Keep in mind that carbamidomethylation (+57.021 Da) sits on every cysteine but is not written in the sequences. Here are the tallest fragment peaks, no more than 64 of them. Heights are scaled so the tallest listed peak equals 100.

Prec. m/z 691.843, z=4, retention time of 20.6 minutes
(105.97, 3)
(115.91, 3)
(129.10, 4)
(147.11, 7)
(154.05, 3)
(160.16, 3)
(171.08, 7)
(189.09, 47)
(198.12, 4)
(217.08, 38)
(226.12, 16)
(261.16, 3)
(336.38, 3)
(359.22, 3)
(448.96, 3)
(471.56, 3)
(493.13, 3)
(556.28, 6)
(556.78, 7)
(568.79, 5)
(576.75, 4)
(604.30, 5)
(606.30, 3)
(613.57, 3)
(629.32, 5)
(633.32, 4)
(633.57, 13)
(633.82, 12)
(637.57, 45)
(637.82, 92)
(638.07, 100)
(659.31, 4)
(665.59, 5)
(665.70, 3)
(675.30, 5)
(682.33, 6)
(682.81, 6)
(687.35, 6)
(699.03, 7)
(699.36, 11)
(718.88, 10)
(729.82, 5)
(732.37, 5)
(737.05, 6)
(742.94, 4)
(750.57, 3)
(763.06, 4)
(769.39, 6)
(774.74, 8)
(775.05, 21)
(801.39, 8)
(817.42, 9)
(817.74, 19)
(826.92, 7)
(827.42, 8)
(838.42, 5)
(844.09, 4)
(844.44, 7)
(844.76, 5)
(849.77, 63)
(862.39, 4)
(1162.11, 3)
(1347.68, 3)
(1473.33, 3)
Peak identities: 147.11 y1 +K | 261.16 y2 +N | 604.30 y5 +SQQ | 732.37 y6 +Q | 556.28 y9^2+ +LHE | 699.03 y20^3+ | 774.74 y22^3+ +NL | 817.42 y23^3+ +Q | 849.77 y24^3+ +P | 637.57 y24^4+ | 217.08 b2 +SE | 769.39 b16^2+ | 826.92 b17^2+ +D | 129.10 y1-18 | 189.09 a2 | 687.35 prec-17^4+ | 637.82 y24^4+ 13C | 638.07 y24^4+ 13C2 | 699.36 y20^3+ 13C | 827.42 b17^2+ 13C
Assignment: SEPQNLGGAAGRSRGVDLHEQSQQNK isolated at M+1
Chance of being right: 0.90
PTMs: none | Molecular formula: C111H183N41O42 | Theoretical neutral mass: 2762.3444 Da | Backbone bonds with an ion: 10 of 25 | Protein match: Ras-related protein Rab-5B (RAB5B, P61020) | Taxon: Homo sapiens | Order not fixed by the main ion series: S1-E2, N5-L6, G7-V16, L18-E20, S22-Q24

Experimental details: This sample is of Homo sapiens origin. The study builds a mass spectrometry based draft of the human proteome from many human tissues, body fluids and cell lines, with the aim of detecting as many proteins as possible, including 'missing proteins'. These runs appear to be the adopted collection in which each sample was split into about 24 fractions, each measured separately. The peptides come from proteins digested with trypsin. Fragmented by HCD.